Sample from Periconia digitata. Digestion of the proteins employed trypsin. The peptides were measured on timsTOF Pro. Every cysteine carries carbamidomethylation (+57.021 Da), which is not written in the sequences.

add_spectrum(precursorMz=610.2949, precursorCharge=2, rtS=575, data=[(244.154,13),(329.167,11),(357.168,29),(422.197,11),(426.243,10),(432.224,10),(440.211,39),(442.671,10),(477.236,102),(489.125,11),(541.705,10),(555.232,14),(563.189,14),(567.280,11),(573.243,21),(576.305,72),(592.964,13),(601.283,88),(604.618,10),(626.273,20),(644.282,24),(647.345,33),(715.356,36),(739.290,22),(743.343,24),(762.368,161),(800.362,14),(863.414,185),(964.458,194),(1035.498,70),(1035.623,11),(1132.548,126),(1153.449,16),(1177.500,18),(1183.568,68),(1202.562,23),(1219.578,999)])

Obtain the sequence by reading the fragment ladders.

The uncharged mass of the precursor at m/z 610.2949 (2+) is 1218.575 Da.

Here is the y series, read from the C-terminus and starting from water plus a proton (19.018):
y? 477.236: +458.218 = a stretch of undetermined residues
y? 576.305: +99.069 = V
y? 647.345: +71.040 = A
y? 762.368: +115.023 = D
y? 863.414: +101.046 = T
y? 964.458: +101.044 = T
y? 1035.498: +71.040 = A
y? 1132.548: +97.050 = P
Last y ion to whole peptide (MH+): 87.03 = S

From a start of one proton (1.007), the b ions read from the N-terminal end:
b? 357.168: +356.161 = a stretch of undetermined residues
b? 573.243: +216.075 = possibly D + T, or E + S
b? 644.282: +71.039 = A
b? 743.343: +99.061 = V
b? 800.362: +57.019 = G
Whole peptide (MH+, less water) minus the last b ion: 401.21 = a stretch of undetermined residues

Result: SPATTDAVG[401.21 Da], incomplete where a mass is shown.

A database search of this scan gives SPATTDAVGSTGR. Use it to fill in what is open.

STGR weighs 401.202, for the gap of 401.21.
Peptide mass: 1218.584 Da (calculated).

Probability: 0.99
Matched peaks: b4 = 357.168, b5-H2O = 440.211, y5 = 477.236, b6-H2O = 555.232, b6 = 573.243, y6 = 576.305, p-H2O^2 = 601.283, b7-H2O = 626.273, b7 = 644.282, y7 = 647.345, a8 = 715.356, b8 = 743.343, y8 = 762.368, b9 = 800.362, y9 = 863.414, y10 = 964.458, y11 = 1035.498, y12 = 1132.548, p = 1219.578